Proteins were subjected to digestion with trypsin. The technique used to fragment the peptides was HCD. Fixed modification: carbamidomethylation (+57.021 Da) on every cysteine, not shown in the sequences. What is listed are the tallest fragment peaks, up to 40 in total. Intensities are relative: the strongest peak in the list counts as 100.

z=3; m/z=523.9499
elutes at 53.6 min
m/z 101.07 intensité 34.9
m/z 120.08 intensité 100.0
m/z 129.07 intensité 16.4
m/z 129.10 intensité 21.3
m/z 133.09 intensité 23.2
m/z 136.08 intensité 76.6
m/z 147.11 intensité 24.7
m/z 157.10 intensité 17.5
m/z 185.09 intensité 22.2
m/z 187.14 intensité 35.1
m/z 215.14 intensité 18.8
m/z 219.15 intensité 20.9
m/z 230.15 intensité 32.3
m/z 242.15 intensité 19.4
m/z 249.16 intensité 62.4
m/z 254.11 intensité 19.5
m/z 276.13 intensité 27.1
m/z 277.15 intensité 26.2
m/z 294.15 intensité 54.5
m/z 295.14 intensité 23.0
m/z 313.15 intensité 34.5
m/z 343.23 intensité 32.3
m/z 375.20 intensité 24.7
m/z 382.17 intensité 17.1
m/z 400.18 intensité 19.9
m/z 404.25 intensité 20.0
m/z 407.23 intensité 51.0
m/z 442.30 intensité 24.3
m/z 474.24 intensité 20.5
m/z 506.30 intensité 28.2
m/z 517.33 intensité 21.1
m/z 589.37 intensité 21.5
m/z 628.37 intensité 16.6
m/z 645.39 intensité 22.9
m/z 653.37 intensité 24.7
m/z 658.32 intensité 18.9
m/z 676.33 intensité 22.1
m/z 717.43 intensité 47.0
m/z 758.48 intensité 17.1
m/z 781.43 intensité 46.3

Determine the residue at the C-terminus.
K = lysine.

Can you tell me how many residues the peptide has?
Residues: 14.

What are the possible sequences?
LYSPSQIGAFVLM[Oxidation]K
Confidence: 0.99

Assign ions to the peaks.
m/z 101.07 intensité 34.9 Q immonium
m/z 120.08 intensité 100.0 F immonium
m/z 129.07 intensité 16.4 internal-GA
m/z 129.10 intensité 21.3 y1-H2O
m/z 133.09 intensité 23.2 ?
m/z 136.08 intensité 76.6 Y immonium
m/z 147.11 intensité 24.7 y1
m/z 157.10 intensité 17.5 internal-SP-CO
m/z 185.09 intensité 22.2 internal-SP
m/z 187.14 intensité 35.1 ?
m/z 215.14 intensité 18.8 ?
m/z 219.15 intensité 20.9 ?
m/z 230.15 intensité 32.3 y2-CH4SO
m/z 242.15 intensité 19.4 internal-QI
m/z 249.16 intensité 62.4 a2
m/z 254.11 intensité 19.5 ?
m/z 276.13 intensité 27.1 internal-GAF
m/z 277.15 intensité 26.2 b2
m/z 294.15 intensité 54.5 y2
m/z 295.14 intensité 23.0 internal-PSQ-H2O
m/z 313.15 intensité 34.5 internal-PSQ
m/z 343.23 intensité 32.3 y3-CH4SO
m/z 375.20 intensité 24.7 internal-GAFV
m/z 382.17 intensité 17.1 ?
m/z 400.18 intensité 19.9 internal-SPSQ
m/z 404.25 intensité 20.0 ?
m/z 407.23 intensité 51.0 y3
m/z 442.30 intensité 24.3 y4-CH4SO
m/z 474.24 intensité 20.5 ?
m/z 506.30 intensité 28.2 y4
m/z 517.33 intensité 21.1 ?
m/z 589.37 intensité 21.5 y5-CH4SO
m/z 628.37 intensité 16.6 ?
m/z 645.39 intensité 22.9 ?
m/z 653.37 intensité 24.7 y5
m/z 658.32 intensité 18.9 b6-H2O
m/z 676.33 intensité 22.1 b6
m/z 717.43 intensité 47.0 y7-CH4SO
m/z 758.48 intensité 17.1 ?
m/z 781.43 intensité 46.3 y7

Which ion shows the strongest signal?
m/z 120.08 is F immonium: the immonium ion of phenylalanine.